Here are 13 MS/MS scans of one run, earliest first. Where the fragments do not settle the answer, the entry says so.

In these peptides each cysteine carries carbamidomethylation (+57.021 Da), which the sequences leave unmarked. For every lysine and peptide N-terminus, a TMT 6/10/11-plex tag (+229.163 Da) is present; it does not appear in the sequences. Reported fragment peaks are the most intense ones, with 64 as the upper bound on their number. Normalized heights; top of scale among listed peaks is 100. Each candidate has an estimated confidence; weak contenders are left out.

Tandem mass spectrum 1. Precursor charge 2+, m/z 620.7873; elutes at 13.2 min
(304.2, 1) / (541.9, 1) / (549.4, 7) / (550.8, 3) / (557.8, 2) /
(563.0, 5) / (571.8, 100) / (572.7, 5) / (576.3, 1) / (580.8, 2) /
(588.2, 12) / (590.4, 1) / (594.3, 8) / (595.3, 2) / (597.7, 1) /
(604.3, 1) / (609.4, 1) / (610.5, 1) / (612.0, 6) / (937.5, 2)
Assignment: SYS(+79.97)PAHNR (prob. 55%) or S(+79.97)YSPAHNR (prob. 5%)
Positional isomers that this scan does not fully resolve.
Identified fragments (top candidate): 571.8 -> precursor-H3PO4++, 594.3 -> y5, 549.4 -> b3-H3PO4, 612.0 -> precursor-H2O++, 595.3 -> y5 isotope

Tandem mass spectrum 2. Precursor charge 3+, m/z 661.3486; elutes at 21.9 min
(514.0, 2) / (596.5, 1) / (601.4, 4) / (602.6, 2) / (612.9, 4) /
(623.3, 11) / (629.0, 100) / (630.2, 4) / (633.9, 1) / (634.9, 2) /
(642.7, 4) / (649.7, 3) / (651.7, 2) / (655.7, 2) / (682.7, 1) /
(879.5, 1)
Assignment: SKS(+79.97)DNSSHPQK (prob. 35%) or S(+79.97)KSDNSSHPQK (prob. 25%) or SKSDNSS(+79.97)HPQK (prob. 15%) or SKSDNS(+79.97)SHPQK (prob. 10%)
Positional isomers that this scan does not fully resolve.
Identified fragments (top candidate): 629.0 -> precursor-H3PO4+++, 623.3 -> b7++, 601.4 -> y3, 642.7 -> b8-H3PO4++, 514.0 -> y7++

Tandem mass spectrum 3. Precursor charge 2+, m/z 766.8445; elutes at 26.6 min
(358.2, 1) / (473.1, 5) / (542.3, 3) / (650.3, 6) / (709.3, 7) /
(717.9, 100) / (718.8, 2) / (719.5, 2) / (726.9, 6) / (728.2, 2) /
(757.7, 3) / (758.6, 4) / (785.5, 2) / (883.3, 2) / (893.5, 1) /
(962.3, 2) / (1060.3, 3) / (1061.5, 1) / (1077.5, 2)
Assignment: QDS(+79.97)QDNCK (prob. 99%)
Formula: C52[13C]8H100N15[15N]2O25PS | Theoretical neutral mass: 1531.6744 Da | Organism: Mus musculus
Identified fragments: 717.9 -> precursor-H3PO4++, 650.3 -> y3, 473.1 -> b2, 542.3 -> b3-H3PO4, 757.7 -> precursor-H2O++, 1060.3 -> y6, 883.3 -> b5, 962.3 -> y6-H3PO4, 1077.5 -> y7-H3PO4, 1061.5 -> y6 isotope

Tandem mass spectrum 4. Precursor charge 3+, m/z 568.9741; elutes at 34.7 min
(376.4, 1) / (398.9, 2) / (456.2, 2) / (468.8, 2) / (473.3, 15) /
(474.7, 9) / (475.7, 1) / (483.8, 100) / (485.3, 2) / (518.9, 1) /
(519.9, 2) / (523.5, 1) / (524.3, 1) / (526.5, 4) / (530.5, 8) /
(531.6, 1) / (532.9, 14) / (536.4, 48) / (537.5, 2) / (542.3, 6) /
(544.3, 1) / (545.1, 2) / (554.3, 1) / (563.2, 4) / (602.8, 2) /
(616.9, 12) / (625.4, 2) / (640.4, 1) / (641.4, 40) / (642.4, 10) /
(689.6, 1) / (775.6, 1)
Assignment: PEPS(+79.97)RSTPAPK (prob. 45%) or PEPSRST(+79.97)PAPK (prob. 40%) or PEPSRS(+79.97)TPAPK (prob. 10%)
Positional isomers that this scan does not fully resolve.
Organism: Mus musculus
Identified fragments (top candidate): 483.8 -> b7-H3PO4++, 536.4 -> precursor-H3PO4+++, 641.4 -> y4, 473.3 -> y2, 532.9 -> b7++, 642.4 -> y4 isotope, 563.2 -> precursor-H2O+++, 526.5 -> y3-H2O

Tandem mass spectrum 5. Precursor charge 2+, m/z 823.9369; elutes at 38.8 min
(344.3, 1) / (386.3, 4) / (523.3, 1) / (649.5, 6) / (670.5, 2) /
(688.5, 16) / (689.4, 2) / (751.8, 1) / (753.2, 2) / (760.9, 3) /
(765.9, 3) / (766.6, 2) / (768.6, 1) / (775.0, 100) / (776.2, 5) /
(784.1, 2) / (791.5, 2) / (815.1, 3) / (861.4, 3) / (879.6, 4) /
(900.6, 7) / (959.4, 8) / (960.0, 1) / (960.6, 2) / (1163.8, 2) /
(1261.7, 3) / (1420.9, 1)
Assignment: RPPS(+79.97)PDPNTK (prob. 90%)
Formula: C63[13C]8H118N17[15N]2O23P | Theoretical neutral mass: 1645.8595 Da | Organism: Mus musculus
Identified fragments: 775.0 -> precursor-H3PO4++, 688.5 -> y4, 959.4 -> b6, 900.6 -> y6, 649.5 -> b4-H3PO4, 386.3 -> b1, 1261.7 -> y9, 815.1 -> precursor-H2O++, 861.4 -> b6-H3PO4, 670.5 -> y4-H2O, 1163.8 -> y9-H3PO4, 689.4 -> y4 isotope

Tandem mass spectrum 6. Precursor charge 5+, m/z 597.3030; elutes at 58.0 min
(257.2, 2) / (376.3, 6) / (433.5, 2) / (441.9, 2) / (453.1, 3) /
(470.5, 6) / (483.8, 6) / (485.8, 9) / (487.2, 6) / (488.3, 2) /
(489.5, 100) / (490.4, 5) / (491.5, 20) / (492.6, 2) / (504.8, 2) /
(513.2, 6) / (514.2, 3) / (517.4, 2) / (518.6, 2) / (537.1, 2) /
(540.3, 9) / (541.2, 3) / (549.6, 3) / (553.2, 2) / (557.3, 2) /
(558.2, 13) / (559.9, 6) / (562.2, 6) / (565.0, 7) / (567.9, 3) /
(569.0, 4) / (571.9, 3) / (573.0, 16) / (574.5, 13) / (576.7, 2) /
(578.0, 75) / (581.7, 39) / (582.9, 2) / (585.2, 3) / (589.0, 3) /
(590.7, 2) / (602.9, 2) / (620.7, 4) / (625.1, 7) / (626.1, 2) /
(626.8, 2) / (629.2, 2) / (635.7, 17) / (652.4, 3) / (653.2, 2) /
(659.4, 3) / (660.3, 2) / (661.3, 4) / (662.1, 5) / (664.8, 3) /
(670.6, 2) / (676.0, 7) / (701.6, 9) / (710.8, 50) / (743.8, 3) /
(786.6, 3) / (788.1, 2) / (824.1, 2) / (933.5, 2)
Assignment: QEATPRS(+79.97)PCT(+79.97)PKEQQLHK (prob. 90%) or QEAT(+79.97)PRSPCT(+79.97)PKEQQLHK (prob. 10%)
Positional isomers that this scan does not fully resolve.
Formula: C113[13C]12H209N32[15N]3O42P2S | Theoretical neutral mass: 2981.4804 Da | Organism: Mus musculus
Identified fragments (top candidate): 578.0 -> precursor-H3PO4^5, 710.8 -> b10-H3PO4++ or y13-H3PO4+++, 491.5 -> b7-H3PO4++, 635.7 -> y11+++, 558.2 -> b3, 540.3 -> b3-H2O or b7++, 513.2 -> y2, 487.2 -> b2, 376.3 -> y1, 659.4 -> b4, 660.3 -> b4 isotope, 488.3 -> b2 isotope

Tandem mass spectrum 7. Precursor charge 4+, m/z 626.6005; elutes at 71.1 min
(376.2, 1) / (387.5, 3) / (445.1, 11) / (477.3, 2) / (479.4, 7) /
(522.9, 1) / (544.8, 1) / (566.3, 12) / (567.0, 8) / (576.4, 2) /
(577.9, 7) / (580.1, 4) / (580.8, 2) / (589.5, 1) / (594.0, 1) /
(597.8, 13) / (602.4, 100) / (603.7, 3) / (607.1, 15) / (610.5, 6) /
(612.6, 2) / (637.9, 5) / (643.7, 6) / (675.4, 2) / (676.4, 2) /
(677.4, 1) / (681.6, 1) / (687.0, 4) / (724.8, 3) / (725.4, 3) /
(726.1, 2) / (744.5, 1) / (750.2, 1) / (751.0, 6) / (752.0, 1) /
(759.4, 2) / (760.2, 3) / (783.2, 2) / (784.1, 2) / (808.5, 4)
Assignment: KGEDS(+79.97)SDDKVVVTK (prob. 80%) or KGEDSS(+79.97)DDKVVVTK (prob. 20%)
Positional isomers that this scan does not fully resolve.
Organism: Mus musculus
Identified fragments (top candidate): 602.4 -> precursor-H3PO4++++, 607.1 -> y13-H3PO4+++, 566.3 -> y6++, 445.1 -> b4++, 479.4 -> b5-H3PO4++, 637.9 -> b8-H3PO4++, 687.0 -> b8++, 808.5 -> y10++, 477.3 -> y2, 576.4 -> y3, 675.4 -> y4

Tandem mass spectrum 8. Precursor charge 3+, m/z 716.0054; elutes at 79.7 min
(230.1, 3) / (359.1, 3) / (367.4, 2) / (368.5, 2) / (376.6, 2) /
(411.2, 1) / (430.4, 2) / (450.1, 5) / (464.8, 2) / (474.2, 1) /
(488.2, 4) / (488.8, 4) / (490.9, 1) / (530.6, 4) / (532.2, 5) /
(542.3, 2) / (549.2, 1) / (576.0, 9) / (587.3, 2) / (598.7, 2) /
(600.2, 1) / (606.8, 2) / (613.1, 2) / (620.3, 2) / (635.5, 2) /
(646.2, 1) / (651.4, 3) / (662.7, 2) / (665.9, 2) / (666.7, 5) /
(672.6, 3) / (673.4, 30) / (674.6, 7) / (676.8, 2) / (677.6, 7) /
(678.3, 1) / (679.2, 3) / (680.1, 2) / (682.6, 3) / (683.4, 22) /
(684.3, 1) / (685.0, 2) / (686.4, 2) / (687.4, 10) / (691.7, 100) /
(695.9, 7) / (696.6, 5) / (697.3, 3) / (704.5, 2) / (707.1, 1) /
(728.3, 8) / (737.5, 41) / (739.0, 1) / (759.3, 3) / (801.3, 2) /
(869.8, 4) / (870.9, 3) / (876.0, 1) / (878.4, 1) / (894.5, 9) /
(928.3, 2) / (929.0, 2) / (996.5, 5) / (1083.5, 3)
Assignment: SGDLAPPESPSS(+79.97)PGQASPR (prob. 65%) or SGDLAPPESPS(+79.97)SPGQASPR (prob. 15%) or SGDLAPPESPSSPGQAS(+79.97)PR (prob. 10%)
Positional isomers that this scan does not fully resolve.
Organism: Mus musculus
Identified fragments (top candidate): 737.5 -> y14++, 673.4 -> b5, 683.4 -> precursor-H3PO4+++, 894.5 -> b16++, 576.0 -> y11++, 728.3 -> y14-H2O++, 532.2 -> y10++, 996.5 -> b8, 359.1 -> y3, 1083.5 -> b9, 542.3 -> b9++

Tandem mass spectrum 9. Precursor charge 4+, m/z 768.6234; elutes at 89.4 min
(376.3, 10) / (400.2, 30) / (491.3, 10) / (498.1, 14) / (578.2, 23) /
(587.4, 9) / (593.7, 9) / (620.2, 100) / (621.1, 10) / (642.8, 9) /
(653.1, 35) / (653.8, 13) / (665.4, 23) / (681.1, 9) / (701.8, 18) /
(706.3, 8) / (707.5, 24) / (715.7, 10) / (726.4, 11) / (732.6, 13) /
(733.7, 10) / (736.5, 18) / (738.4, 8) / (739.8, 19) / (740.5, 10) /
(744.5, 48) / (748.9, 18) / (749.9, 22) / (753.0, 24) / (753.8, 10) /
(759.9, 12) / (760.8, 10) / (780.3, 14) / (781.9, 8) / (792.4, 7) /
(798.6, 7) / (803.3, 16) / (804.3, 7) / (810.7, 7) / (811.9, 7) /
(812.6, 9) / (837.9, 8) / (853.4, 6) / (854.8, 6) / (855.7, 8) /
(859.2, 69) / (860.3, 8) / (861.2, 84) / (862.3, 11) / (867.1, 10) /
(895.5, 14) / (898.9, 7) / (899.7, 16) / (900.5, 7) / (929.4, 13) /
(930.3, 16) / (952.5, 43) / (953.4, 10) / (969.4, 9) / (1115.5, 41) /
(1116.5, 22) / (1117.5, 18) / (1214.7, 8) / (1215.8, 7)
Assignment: TS(+79.97)PTSGEGTRPGGIIHVYGDDSSDK (prob. 70%) or T(+79.97)SPTSGEGTRPGGIIHVYGDDSSDK (prob. 20%) or TSPTS(+79.97)GEGTRPGGIIHVYGDDSSDK (prob. 5%)
Positional isomers that this scan does not fully resolve.
Identified fragments (top candidate): 620.2 -> b16+++, 861.2 -> b15++ or b23+++, 859.2 -> y23+++, 744.5 -> precursor-H3PO4++++, 952.5 -> y7, 1115.5 -> y8, 653.1 -> b17+++, 400.2 -> b2-H3PO4, 707.5 -> b18+++, 665.4 -> y4, 578.2 -> y3, 899.7 -> b24+++, 803.3 -> b21+++, 930.3 -> b17-H3PO4++, 895.5 -> y6, 780.3 -> y5, 498.1 -> b2, 929.4 -> b16++, 491.3 -> y2, 376.3 -> y1, 953.4 -> y7 isotope, 969.4 -> b7, 1214.7 -> y9, 1215.8 -> y9 isotope

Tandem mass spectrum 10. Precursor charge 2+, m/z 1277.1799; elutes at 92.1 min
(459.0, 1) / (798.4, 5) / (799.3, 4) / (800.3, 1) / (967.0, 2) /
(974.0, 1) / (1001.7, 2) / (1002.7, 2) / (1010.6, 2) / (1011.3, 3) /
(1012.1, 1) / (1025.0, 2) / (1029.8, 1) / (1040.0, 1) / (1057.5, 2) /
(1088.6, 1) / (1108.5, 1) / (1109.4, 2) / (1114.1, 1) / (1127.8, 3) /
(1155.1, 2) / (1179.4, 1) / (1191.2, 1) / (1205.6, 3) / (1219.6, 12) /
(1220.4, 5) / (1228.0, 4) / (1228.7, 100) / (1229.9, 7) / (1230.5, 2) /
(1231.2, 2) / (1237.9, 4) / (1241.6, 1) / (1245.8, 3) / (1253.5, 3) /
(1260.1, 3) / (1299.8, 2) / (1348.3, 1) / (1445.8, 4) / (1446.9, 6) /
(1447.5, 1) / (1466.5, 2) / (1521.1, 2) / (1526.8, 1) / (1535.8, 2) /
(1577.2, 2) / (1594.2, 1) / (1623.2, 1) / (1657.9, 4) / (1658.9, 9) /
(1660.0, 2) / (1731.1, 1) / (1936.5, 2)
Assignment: LGTGGGGS(+79.97)PDKSPSAQELK (prob. 80%) or LGT(+79.97)GGGGSPDKSPSAQELK (prob. 5%)
Positional isomers that this scan does not fully resolve.
Organism: Mus musculus
Identified fragments (top candidate): 798.4 -> b8-H3PO4, 1445.8 -> y9, 1657.9 -> y11, 1535.8 -> b12-NH3, 1001.7 -> y7, 1010.6 -> b10-H3PO4, 1108.5 -> b10, 1088.6 -> y8

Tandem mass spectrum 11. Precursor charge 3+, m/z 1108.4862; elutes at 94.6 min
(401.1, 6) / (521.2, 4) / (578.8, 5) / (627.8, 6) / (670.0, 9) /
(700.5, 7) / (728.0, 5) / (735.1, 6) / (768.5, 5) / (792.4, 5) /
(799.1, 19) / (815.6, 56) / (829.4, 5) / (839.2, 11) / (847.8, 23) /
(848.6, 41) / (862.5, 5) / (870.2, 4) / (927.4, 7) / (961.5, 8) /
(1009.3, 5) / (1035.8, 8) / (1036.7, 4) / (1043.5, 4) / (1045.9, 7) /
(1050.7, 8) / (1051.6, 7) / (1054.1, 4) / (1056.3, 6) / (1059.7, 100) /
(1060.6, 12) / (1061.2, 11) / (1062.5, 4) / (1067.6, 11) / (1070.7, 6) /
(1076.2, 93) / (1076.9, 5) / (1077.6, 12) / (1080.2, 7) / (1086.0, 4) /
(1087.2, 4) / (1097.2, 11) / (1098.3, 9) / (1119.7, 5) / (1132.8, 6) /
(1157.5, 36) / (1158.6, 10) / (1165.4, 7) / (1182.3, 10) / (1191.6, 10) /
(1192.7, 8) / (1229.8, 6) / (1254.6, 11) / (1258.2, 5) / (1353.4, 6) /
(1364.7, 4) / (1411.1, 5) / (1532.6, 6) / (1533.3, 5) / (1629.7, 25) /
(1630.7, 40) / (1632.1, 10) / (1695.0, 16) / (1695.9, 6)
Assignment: TSRGS(+79.97)EPDDAQLQPPEDDDVNEDTVER (prob. 45%) or TS(+79.97)RGSEPDDAQLQPPEDDDVNEDTVER (prob. 40%) or T(+79.97)SRGSEPDDAQLQPPEDDDVNEDTVER (prob. 10%)
Positional isomers that this scan does not fully resolve.
Organism: Mus musculus
Identified fragments (top candidate): 1076.2 -> precursor-H3PO4+++, 815.6 -> y14++, 1629.7 -> y14, 847.8 -> b13++ or b14-H3PO4++, 799.1 -> b13-H3PO4++, 1695.0 -> b13, 1254.6 -> b9, 839.2 -> b13-H2O++ or b13-NH3++, 1182.3 -> b19++, 1191.6 -> y10, 961.5 -> y8, 1192.7 -> y10 isotope, 927.4 -> b6, 700.5 -> b5-H3PO4, 627.8 -> b9++, 735.1 -> b12-H3PO4++, 1695.9 -> b13 isotope, 1532.6 -> y13, 829.4 -> b6-H3PO4, 862.5 -> y7, 578.8 -> b9-H3PO4++, 521.2 -> b8-H3PO4++

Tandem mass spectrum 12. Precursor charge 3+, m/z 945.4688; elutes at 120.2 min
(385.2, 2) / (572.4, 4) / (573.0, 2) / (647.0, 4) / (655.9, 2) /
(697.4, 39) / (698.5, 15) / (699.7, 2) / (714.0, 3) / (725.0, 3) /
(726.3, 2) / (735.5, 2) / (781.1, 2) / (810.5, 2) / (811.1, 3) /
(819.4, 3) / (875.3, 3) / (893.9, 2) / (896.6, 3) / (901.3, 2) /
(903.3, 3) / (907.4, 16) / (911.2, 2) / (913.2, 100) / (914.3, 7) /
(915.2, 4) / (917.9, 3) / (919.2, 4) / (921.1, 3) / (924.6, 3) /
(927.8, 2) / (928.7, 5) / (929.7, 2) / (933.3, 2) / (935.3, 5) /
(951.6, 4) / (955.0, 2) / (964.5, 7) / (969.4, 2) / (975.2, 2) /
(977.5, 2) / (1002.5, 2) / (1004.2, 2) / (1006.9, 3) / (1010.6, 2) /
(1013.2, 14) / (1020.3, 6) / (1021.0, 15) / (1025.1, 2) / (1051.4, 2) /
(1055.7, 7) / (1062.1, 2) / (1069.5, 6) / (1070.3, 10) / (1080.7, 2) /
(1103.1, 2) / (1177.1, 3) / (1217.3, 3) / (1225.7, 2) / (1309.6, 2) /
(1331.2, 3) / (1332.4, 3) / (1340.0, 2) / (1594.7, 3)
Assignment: SVYGVTDETQSQS(+79.97)PVHIPSQPIR (prob. 85%)
Formula: C117[13C]4H194N32[15N]O43P | Theoretical neutral mass: 2833.3850 Da | Organism: Mus musculus
Identified fragments: 913.2 -> precursor-H3PO4+++, 697.4 -> y6, 698.5 -> y6 isotope, 1013.2 -> b16++, 951.6 -> b7, 572.4 -> y10++, 385.2 -> y3, 1309.6 -> b10, 810.5 -> y7, 735.5 -> b5

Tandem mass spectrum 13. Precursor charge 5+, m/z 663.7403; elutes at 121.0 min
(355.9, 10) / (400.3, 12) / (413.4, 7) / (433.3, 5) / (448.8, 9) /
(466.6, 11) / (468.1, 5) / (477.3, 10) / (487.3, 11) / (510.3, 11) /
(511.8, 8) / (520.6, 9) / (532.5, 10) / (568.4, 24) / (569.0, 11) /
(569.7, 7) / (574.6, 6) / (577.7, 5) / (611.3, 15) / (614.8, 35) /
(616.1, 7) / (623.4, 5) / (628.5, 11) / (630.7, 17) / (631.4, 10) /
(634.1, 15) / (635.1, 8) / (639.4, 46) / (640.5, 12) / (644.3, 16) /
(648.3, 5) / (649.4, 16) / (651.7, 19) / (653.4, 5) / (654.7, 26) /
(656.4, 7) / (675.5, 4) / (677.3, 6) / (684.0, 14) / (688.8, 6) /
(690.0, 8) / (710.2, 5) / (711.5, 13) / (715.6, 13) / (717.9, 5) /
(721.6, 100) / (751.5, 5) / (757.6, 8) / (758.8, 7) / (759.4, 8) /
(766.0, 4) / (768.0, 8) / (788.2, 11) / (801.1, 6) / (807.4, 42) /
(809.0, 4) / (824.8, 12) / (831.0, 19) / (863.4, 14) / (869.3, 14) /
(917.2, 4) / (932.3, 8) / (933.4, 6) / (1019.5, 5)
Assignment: AVPNVDAGSIISDTERS(+79.97)DDGKESGK (prob. 45%) or AVPNVDAGS(+79.97)IISDTERSDDGKESGK (prob. 25%) or AVPNVDAGSIISDT(+79.97)ERSDDGKESGK (prob. 15%) or AVPNVDAGSIIS(+79.97)DTERSDDGKESGK (prob. 10%)
Positional isomers that this scan does not fully resolve.
Organism: Mus musculus
Identified fragments (top candidate): 721.6 -> y15+++, 807.4 -> y18+++ or b6-H2O, 831.0 -> y19+++, 644.3 -> precursor-H3PO4^5, 649.4 -> y4, 611.3 -> b4, 869.3 -> y20+++, 400.3 -> b2, 788.2 -> y17+++, 631.4 -> y4-H2O, 532.5 -> y6++, 433.3 -> y2, 809.0 -> y10++

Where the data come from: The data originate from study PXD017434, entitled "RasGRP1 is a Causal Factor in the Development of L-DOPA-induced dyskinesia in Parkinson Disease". Species sampled: Mus musculus. The sample: material: striatum; treatment: L-DOPA; extract: phosphopeptide enrichment (Fe-NTA). Digestion enzyme: trypsin. Instrument: Orbitrap Fusion, CID. Fragment m/z values are accurate only to about 0.5.